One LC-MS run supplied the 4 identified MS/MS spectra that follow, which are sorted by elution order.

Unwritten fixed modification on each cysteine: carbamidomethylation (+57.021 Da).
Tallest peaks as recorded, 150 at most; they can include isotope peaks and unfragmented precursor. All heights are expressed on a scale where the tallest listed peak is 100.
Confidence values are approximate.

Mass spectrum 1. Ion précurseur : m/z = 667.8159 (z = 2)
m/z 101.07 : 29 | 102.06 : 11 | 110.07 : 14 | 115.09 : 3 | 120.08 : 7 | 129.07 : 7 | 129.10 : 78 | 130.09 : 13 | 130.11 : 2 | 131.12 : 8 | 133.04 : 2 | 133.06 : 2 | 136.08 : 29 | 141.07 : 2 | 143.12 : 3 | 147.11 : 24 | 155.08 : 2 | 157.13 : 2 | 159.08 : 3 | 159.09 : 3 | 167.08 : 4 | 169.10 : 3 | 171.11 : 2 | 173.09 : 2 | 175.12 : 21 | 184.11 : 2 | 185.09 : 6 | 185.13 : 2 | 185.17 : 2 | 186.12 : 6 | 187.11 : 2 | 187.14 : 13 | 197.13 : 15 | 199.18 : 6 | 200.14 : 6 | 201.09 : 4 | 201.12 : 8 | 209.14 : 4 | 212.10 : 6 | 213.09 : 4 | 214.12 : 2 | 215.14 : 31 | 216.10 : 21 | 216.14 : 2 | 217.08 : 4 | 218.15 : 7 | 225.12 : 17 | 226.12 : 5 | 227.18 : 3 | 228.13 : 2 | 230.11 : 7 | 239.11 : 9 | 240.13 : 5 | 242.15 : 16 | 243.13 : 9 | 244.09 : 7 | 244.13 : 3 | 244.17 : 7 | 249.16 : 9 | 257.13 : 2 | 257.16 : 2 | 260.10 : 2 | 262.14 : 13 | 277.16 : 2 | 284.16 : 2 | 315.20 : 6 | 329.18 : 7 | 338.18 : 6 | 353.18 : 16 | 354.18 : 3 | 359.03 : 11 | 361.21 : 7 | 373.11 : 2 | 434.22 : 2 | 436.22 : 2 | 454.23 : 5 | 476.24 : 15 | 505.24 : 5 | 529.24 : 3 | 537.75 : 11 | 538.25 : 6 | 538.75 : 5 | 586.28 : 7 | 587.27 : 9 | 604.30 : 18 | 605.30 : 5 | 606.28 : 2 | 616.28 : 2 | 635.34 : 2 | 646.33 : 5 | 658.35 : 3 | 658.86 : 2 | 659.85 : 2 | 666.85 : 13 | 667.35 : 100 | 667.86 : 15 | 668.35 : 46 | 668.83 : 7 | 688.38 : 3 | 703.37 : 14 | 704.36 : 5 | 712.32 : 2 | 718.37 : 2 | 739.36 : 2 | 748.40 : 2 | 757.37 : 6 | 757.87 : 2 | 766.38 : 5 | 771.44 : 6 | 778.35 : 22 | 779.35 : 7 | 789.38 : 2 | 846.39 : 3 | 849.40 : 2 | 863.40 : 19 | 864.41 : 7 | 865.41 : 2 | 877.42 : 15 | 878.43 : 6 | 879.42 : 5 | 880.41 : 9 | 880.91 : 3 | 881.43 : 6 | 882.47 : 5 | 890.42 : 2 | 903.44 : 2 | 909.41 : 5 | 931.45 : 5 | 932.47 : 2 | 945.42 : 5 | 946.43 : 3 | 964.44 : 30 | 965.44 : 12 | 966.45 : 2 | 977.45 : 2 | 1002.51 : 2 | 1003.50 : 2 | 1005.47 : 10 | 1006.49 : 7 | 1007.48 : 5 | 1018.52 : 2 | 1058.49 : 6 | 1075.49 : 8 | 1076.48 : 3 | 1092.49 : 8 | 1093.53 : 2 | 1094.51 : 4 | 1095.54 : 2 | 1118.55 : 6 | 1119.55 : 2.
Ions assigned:
* 101.07 = imm(Q)
* 102.06 = a1
* 129.10 = y1-H2O
* 130.09 = y1-NH3
* 130.11 = y1-H2O 13C
* 133.04 = imm(C(cam))
* 147.11 = y1
* 215.14 = a2
* 216.14 = a2 13C
* 225.12 = b2-H2O
* 243.13 = b2
* 244.13 = b2 13C
* 262.14 = y2
* 353.18 = b3-H2O
* 361.21 = y3
* 454.23 = b4-H2O
* 476.24 = y4
* 537.75 = y9-H2O++
* 538.25 = y9-H2O++ 13C
* 538.75 = y9-H2O++ 13C2
* 586.28 = y5-H2O
* 587.27 = y5-NH3
* 604.30 = y5
* 605.30 = y5 13C
* 703.37 = y6
* 863.40 = y7
* 864.41 = y7 13C
* 865.41 = y7 13C2
* 964.44 = y8
* 965.44 = y8 13C
* 1075.49 = y9-NH3
* 1076.48 = y9-NH3 13C
* 1092.49 = y9
Potential peptides:
* ELQTCVQDVDK [high]
Modified residues: only the fixed ones
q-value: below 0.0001
Observed mass: 1333.617 Da
Stretches of unproven order: E1-L2

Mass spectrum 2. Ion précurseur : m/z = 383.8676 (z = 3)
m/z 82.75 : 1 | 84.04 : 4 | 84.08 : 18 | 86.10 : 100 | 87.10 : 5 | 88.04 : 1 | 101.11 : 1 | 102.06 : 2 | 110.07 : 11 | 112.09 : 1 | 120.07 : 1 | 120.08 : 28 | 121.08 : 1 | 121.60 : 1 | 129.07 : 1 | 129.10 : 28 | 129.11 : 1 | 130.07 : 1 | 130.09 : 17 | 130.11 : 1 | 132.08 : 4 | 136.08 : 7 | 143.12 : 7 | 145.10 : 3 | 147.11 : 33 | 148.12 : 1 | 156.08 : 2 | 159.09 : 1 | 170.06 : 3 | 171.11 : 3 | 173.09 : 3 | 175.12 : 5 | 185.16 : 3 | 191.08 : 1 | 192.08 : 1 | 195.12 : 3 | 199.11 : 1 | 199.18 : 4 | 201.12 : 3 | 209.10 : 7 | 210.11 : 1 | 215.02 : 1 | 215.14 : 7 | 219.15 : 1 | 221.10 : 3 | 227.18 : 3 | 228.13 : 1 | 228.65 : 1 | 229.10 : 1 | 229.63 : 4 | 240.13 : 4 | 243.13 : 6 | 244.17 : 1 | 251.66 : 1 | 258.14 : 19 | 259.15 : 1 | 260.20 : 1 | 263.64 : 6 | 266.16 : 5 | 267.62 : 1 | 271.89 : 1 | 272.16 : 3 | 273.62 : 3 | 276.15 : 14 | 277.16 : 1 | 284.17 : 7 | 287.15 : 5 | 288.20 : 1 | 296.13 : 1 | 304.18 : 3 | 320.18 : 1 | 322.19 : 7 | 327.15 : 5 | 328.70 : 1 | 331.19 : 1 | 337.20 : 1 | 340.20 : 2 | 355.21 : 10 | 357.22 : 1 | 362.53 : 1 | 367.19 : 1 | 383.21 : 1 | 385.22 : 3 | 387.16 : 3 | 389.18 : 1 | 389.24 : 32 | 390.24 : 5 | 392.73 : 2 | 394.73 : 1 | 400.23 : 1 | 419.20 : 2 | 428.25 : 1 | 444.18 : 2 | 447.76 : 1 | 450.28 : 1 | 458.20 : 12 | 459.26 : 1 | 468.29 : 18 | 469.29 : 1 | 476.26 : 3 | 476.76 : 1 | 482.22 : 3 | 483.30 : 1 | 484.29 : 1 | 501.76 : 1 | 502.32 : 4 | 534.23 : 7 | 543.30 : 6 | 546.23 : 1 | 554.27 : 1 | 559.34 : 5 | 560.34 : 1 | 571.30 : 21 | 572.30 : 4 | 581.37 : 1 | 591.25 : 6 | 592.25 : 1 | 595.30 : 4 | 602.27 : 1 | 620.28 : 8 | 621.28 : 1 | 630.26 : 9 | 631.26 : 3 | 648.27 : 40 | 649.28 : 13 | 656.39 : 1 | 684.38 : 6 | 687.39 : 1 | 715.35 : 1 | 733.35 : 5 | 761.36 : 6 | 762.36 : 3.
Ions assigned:
* 84.04 = imm(E-H2O)
* 84.08 = imm(K-NH3)
* 86.10 = imm(L/I)
* 87.10 = imm(L/I) 13C
* 88.04 = imm(D)
* 101.11 = imm(K)
* 102.06 = imm(E)
* 112.09 = imm(R-NH3)
* 120.08 = imm(F)
* 121.08 = imm(F) 13C
* 129.10 = y1-H2O
* 129.11 = imm(R)
* 130.07 = y2-NH3++
* 130.09 = y1-NH3
* 143.12 = int GL-CO
* 147.11 = y1
* 148.12 = y1 13C
* 171.11 = int GL
* 195.12 = y3++
* 199.18 = int LL-CO
* 215.14 = int LE-CO
* 227.18 = int LL
* 228.13 = int GGL
* 243.13 = int LE
* 251.66 = y4++
* 258.14 = y2-H2O
* 259.15 = y2-H2O 13C
* 267.62 = b4++
* 276.15 = y2
* 277.16 = y2 13C
* 287.15 = b2-NH3
* 296.13 = b5++
* 304.18 = b2
* 387.16 = int RDD
* 389.24 = y3
* 390.24 = y3 13C
* 419.20 = b3
* 444.18 = int RDDG
* 501.76 = y9++
* 502.32 = y4
* 534.23 = b4
* 559.34 = y5
* 560.34 = y5 13C
* 591.25 = b5
* 592.25 = b5 13C
* 620.28 = a6
* 621.28 = a6 13C
* 630.26 = b6-H2O
* 631.26 = b6-H2O 13C
* 648.27 = b6
* 649.28 = b6 13C
* 761.36 = b7
* 762.36 = b7 13C
Potential peptides:
* FRDDGGLLEK [high]
Modified residues: none
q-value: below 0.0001
Observed mass: 1148.581 Da
Stretches of unproven order: none
Another precursor seems to contribute: WRDIILAHK [z=3] - y2 284.17, y3 355.21, y4 468.29, b4 571.30, y5 581.37, b5 684.38

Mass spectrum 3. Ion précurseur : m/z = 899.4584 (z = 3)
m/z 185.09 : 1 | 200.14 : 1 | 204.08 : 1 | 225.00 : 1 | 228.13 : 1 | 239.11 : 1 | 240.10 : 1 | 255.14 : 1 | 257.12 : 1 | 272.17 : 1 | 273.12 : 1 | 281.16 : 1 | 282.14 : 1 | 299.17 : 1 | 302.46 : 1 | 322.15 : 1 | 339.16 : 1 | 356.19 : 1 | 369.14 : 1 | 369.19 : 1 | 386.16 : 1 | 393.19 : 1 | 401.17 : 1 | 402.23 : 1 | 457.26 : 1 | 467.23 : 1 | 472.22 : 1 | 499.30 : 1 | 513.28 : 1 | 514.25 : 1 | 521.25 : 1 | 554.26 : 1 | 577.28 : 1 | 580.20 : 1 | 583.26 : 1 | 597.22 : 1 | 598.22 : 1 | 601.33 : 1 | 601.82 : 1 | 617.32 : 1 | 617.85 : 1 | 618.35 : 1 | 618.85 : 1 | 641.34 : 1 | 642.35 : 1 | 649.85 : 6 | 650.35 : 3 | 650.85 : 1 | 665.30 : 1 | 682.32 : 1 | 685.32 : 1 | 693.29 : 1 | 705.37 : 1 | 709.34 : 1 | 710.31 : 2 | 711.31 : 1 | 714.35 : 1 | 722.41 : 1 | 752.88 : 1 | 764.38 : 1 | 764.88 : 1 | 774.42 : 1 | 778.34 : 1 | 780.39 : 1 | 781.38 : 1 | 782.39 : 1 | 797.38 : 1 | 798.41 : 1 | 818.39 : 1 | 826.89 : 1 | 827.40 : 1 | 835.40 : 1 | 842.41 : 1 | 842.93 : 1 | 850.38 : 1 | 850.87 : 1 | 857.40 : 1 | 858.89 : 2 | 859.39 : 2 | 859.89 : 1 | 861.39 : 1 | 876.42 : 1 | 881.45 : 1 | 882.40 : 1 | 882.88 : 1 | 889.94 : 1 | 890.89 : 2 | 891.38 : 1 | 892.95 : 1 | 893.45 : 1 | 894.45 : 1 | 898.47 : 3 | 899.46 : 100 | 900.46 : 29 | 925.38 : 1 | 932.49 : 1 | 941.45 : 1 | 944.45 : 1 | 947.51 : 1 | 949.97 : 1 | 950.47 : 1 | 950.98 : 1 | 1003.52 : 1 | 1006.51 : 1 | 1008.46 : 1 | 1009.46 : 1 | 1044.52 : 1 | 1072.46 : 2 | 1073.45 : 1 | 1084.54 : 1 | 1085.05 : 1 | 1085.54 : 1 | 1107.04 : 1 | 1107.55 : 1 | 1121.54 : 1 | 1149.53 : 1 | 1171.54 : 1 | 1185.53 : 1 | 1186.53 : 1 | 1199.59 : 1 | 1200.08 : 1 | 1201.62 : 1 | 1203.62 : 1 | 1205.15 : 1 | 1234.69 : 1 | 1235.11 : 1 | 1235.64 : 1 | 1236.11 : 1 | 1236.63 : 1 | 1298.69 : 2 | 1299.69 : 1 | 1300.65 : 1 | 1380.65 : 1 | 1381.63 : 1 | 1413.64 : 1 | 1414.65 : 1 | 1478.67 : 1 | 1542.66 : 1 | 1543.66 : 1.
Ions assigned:
* 200.14 = a2
* 228.13 = b2
* 257.12 = int AGQ
* 273.12 = int GQS
* 281.16 = b3-H2O
* 282.14 = b3-NH3
* 299.17 = b3
* 339.16 = b4-NH3
* 356.19 = b4
* 386.16 = int GVND
* 467.23 = b5-NH3
* 513.28 = y5-CH4SO
* 554.26 = b6-NH3
* 577.28 = y5
* 601.33 = y11++
* 617.85 = y12-CH4SO++
* 618.35 = y12-CH4SO++ 13C
* 618.85 = y12-CH4SO++ 13C2
* 641.34 = y12-NH3++
* 649.85 = y12++
* 650.35 = y12++ 13C
* 685.32 = b7
* 705.37 = y6
* 764.38 = y14++
* 764.88 = y14++ 13C
* 780.39 = b8-H2O
* 781.38 = b8-NH3
* 782.39 = b8-NH3 13C
* 798.41 = b8
* 842.41 = y16++
* 892.95 = y17++
* 893.45 = parent-H2O+++
* 932.49 = y8
* 941.45 = y18-NH3++
* 949.97 = y18++
* 950.47 = y18++ 13C
* 1003.52 = y9
* 1006.51 = y19++
* 1107.04 = y21++
* 1107.55 = y21++ 13C
* 1199.59 = y23++
* 1201.62 = y11
* 1234.69 = y12-CH4SO
* 1235.11 = y24++
* 1298.69 = y12
* 1299.69 = y12 13C
* 1380.65 = b14-H2O
* 1381.63 = b14-NH3
* 1478.67 = b15-NH3
Potential peptides:
* QVAGQSNINTGVNDPPTANIKPM(ox)SAR [fairly high]
Modified residues: oxidation on M23
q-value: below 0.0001
Observed mass: 2695.353 Da
Stretches of unproven order: Q1-V2, S6-N7, G11-V12, N13-D14, P16-T17, N19-I20, P22-R26

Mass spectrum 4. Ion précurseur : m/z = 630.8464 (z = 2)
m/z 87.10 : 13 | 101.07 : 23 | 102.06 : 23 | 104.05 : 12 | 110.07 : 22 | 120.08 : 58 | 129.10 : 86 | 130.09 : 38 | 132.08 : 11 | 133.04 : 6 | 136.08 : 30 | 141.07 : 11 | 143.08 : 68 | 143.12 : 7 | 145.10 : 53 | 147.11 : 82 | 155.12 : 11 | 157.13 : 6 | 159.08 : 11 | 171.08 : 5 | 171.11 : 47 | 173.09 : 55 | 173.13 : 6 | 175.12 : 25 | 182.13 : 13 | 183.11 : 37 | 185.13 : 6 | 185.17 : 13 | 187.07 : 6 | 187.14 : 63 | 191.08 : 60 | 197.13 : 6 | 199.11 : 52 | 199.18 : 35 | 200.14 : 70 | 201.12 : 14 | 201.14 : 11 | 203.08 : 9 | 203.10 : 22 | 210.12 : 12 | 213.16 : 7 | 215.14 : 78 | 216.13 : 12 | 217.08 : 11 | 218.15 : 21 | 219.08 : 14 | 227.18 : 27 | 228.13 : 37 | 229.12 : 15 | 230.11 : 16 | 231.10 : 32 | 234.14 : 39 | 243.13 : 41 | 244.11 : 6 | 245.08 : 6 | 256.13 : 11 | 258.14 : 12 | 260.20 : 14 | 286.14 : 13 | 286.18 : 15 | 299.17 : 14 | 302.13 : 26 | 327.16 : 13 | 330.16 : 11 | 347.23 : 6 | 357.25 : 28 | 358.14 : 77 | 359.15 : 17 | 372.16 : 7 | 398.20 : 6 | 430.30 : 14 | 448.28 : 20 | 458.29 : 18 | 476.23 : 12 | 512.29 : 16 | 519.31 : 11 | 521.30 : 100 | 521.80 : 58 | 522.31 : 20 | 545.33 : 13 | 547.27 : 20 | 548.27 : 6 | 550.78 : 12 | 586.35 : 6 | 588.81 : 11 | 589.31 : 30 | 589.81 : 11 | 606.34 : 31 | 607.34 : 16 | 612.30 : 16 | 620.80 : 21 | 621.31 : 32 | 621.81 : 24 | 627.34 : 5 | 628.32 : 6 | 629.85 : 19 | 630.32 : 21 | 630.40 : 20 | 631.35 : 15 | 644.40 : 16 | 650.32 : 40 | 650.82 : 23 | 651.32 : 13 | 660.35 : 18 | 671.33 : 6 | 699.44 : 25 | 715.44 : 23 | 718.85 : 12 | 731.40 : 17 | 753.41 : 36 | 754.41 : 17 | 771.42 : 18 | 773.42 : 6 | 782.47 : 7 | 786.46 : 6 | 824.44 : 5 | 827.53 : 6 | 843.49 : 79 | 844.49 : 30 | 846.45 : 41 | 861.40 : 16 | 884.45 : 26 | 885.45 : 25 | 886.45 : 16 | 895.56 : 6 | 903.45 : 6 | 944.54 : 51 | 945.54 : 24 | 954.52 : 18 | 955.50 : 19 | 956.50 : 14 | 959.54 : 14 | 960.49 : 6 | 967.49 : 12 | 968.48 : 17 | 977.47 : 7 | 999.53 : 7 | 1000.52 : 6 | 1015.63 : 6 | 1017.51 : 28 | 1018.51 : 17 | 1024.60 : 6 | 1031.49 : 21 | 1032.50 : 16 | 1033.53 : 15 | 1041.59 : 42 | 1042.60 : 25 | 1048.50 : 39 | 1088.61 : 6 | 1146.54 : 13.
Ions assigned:
* 101.07 = imm(Q)
* 102.06 = imm(E)
* 104.05 = imm(M)
* 129.10 = y1-H2O
* 130.09 = y1-NH3
* 145.10 = a2
* 147.11 = y1
* 173.09 = b2
* 260.20 = y2
* 302.13 = b3
* 357.25 = y3
* 458.29 = y4
* 586.35 = y5
* 699.44 = y6
* 782.47 = y7-CH4SO
* 895.56 = y8-CH4SO
* 1024.60 = y9-CH4SO
* 1088.61 = y9
Potential peptides:
* TAELM(ox)LQTPIK [fairly high]
Modified residues: oxidation on M5
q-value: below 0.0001
Observed mass: 1259.678 Da
Stretches of unproven order: T1-A2, L4-M5

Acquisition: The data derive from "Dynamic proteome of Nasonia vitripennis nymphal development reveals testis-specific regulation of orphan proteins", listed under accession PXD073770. The sample derives from Nasonia vitripennis. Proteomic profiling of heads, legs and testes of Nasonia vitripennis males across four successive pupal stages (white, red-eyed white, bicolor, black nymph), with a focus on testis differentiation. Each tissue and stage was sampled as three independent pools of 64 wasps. The protein sample was treated with trypsin for digestion. Source instrument: Q Exactive HF.